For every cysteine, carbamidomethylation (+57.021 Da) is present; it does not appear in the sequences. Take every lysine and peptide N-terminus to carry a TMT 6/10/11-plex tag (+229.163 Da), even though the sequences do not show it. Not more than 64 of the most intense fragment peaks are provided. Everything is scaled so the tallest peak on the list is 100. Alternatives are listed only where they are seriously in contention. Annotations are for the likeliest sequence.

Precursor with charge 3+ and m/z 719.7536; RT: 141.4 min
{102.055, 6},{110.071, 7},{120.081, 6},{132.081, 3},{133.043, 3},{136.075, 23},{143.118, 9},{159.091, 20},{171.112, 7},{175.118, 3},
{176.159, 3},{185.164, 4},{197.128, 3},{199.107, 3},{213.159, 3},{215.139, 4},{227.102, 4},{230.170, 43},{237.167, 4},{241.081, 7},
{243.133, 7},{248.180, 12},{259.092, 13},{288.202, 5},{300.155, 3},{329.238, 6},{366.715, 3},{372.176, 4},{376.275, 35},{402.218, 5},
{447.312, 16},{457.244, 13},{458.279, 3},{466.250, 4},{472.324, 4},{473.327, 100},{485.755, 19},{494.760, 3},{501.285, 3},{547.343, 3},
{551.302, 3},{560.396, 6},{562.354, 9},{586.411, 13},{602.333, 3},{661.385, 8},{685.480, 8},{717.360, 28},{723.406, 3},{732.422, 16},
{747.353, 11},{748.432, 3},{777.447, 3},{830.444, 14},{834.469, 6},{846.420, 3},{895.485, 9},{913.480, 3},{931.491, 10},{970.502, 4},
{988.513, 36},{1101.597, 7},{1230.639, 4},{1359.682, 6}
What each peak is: {"imm(E)": 102.055, "internal GI-CO": 143.118, "internal GI": 171.112, "internal IV-CO": 185.164, "internal IT-H2O": 197.128, "internal IV": 213.159, "internal IT": 215.139, "whole tag": 230.170, "y2^2": 237.167, "internal EE-H2O": 241.081, "internal IE": 243.133, "internal EE": 259.092, "internal GIE": 300.155, "b1": 329.238, "internal IEE": 372.176, "y1": 376.275, "b2": 458.279, "y2": 473.327, "y3": 586.411, "b4": 602.333, "y4": 685.480, "b5": 717.360, "b6": 830.444, "b7-H2O": 913.480, "b7": 931.491, "b8-H2O": 970.502, "b8": 988.513, "b9": 1101.597, "b10": 1230.639, "b11": 1359.682}
Assignment: VEGSDITGIEEIVIPK
Estimated confidence: confident
Lower-ranked matches: none
Modified residues: only the fixed ones
Molecular formula: C91[13C]8H167N19[15N]2O31
Calculated monoisotopic mass: 2156.2346 Da
Matched intensity: 62%
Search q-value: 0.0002

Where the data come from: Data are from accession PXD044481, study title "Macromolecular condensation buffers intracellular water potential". organism=Mus musculus. Sample details: material: primary lung fibroblasts; tmt channels: control, hypoosmotic, hyperosmotic, low temperature, high temperature (duplicates) mixed in one run. Digestion: trypsin. Acquired on Q Exactive with HCD.